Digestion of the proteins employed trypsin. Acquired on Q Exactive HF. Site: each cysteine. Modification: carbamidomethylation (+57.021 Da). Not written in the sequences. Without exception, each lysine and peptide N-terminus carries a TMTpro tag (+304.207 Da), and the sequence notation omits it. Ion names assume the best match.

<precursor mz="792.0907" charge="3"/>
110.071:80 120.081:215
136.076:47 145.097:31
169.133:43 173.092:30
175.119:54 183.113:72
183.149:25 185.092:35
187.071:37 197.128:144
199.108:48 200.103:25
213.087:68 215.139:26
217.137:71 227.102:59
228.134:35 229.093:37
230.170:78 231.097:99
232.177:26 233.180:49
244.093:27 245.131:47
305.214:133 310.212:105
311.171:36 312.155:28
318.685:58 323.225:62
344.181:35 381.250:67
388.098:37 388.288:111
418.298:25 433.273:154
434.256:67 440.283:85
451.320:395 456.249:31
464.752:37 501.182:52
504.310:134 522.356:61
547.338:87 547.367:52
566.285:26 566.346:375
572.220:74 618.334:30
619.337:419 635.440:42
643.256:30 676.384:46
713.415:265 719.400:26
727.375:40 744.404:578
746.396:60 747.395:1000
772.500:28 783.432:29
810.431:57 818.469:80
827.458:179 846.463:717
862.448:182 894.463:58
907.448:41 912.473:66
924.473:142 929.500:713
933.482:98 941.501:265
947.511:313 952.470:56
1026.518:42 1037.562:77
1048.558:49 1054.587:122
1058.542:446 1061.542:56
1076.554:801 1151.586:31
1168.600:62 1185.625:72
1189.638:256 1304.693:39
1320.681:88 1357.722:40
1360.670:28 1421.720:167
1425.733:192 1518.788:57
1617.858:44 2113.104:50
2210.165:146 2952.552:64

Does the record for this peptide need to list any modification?
No modifications to list.

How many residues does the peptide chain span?
It has 15 residues.

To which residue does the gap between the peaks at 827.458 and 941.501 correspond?
Taking the difference yields 114.043, in agreement with asparagine (N), residue mass 114.043.

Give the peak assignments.
- immonium F, 120.08
- internal AD, 187.07
- internal TE-18, 213.09
- internal IM-28, 217.14
- internal QV, 228.13
- internal NN, 229.09
- internal TE, 231.10
- internal DQ, 244.09
- internal IM, 245.13
- intact tag, 305.21
- internal TEI, 344.18
- b1, 433.27
- y1, 451.32
- b2, 504.31
- y2, 566.35
- b3, 619.34
- y3, 713.42
- a4, 719.40
- b4, 747.40
- y4-17, 810.43
- a5, 818.47
- y4, 827.46
- b5, 846.46
- y5-17, 924.47
- b6-18, 929.50
- y5, 941.50
- b6, 947.51
- y6-17, 1037.56
- a7, 1048.56
- y6, 1054.59
- b7-18, 1058.54
- b7, 1076.55
- y7-17, 1168.60
- y7, 1185.63
- b8, 1189.64
- b9, 1320.68

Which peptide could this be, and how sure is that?
QADQVTEIMLNNFDK (0.99)

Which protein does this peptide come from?
Vesicle-associated membrane protein 5 (Vamp5, Q9Z2J5), residues 12 to 26.

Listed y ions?
y1, y2, y3, y4, y5, y6 and y7.

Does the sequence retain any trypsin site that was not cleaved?
Count: 0.

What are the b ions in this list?
b1, b2, b3, b4, b5, b6, b7, b8 and b9.